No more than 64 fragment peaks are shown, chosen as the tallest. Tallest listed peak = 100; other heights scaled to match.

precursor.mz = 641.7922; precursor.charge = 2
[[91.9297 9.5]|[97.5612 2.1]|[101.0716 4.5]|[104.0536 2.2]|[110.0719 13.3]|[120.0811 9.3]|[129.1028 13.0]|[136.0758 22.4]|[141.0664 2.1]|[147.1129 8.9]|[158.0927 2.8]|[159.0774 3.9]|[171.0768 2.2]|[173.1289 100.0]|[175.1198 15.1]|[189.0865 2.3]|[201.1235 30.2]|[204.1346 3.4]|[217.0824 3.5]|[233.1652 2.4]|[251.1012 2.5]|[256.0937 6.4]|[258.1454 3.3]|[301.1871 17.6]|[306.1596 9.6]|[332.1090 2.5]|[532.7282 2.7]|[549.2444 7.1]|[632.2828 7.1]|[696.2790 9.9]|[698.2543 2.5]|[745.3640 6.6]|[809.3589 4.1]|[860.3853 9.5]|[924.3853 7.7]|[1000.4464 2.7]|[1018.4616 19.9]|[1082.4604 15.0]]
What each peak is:
- 175.1198: y1 +R
- 306.1596: y2 +M
- 549.2444: y4 +NE
- 696.2790: y5 +M(+15.99)
- 809.3589: y6 +L
- 924.3853: y7 +D
- 1082.4604: y9 +GT
- 201.1235: b2 +SL
- 258.1454: b3 +G
- 158.0927: y1-NH3
- 632.2828: y5-CH4SO
- 745.3640: y6-CH4SO
- 1018.4616: y9-CH4SO
- 532.7282: y9-H2O++
- 173.1289: a2
- 141.0664: internal-GT-H2O
- 159.0774: internal-GT
- 189.0865: internal-TD-CO
- 217.0824: internal-TD
- 104.0536: M immonium
Ranking:
- SLGTDLM(+15.99)NEMR (99%)
Formula: C50H87N15O20S2 | Precursor error: +0.4 ppm | Bonds covered: 8 of 10 | From protein: Integrin beta-1 (Itgb1, P09055) | Order taken from the database: S1-L2, N8-E9

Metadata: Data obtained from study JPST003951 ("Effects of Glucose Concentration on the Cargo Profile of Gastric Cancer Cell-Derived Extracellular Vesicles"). The sample is from Mus musculus. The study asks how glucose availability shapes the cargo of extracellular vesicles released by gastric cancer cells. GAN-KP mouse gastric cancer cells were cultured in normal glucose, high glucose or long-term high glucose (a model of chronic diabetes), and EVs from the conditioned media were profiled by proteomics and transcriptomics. Experimental condition: strain: GAN-KP gastric cancer cells; material: extracellular vesicles from conditioned medium. Digestion: trypsin. Which instrument? Q Exactive.